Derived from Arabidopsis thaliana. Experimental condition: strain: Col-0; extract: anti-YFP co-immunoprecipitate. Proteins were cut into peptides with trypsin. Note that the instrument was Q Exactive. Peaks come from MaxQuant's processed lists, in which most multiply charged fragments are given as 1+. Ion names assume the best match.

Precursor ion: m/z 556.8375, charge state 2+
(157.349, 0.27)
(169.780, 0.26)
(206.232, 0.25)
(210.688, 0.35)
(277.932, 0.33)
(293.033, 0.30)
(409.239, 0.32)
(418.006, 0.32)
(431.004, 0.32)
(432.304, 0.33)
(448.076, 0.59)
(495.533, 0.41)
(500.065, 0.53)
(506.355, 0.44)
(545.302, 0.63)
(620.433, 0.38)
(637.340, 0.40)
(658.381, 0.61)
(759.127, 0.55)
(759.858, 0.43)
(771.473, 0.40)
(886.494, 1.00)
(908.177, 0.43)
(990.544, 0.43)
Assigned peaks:
- 886.494: y8
- 545.302: y5
- 658.381: y6
- 771.473: y7
Call: ILDLLGNQVK
Probability: 0.90
Mods: none | Formula: C50H89N13O15 | Backbone bonds with an ion: 4 of 9 | Neutral mass: 1111.660 Da | Residues the ladder does not order: G6-K10